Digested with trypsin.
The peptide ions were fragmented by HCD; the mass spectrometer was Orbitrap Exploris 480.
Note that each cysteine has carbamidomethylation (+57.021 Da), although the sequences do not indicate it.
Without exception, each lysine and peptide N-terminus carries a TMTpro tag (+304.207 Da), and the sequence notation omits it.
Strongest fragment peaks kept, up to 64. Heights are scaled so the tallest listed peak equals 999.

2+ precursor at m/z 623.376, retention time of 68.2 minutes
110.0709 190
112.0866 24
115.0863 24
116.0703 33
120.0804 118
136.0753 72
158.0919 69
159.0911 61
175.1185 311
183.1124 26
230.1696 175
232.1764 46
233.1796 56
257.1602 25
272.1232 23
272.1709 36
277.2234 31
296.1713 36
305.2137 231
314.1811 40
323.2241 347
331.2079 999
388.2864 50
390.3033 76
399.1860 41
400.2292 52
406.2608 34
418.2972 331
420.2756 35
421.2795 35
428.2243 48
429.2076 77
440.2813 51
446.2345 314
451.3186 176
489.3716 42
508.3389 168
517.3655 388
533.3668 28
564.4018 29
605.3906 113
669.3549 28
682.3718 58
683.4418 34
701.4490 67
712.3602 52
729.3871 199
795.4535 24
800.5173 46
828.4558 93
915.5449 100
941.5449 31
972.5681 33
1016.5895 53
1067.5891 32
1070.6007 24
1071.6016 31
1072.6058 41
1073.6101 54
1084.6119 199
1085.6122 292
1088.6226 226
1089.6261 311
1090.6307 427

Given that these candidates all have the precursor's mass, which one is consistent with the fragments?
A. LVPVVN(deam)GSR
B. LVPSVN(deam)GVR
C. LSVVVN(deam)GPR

The answer is B, LVPSVN(deam)GVR. b and y ions matched: 5 for A, 11 for B and 4 for C.

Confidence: confident
Peaks accounted for: 112.0866 is imm. R-NH3 | 158.0919 is y1-NH3 | 175.1185 is y1 | 257.1602 is y2-NH3 | 272.1232 is int. VN(deam)G | 305.2137 is whole tag | 314.1811 is y3-NH3 | 331.2079 is y3 | 390.3033 is a1 | 399.1860 is int. PSVN(deam) | 418.2972 is b1 | 428.2243 is y4-H2O | 429.2076 is y4-NH3 | 446.2345 is y4 | 489.3716 is a2 | 517.3655 is b2 | 683.4418 is b4-H2O | 701.4490 is b4 | 712.3602 is y7-NH3 | 729.3871 is y7 | 800.5173 is b5 | 828.4558 is y8 | 915.5449 is b6 | 972.5681 is b7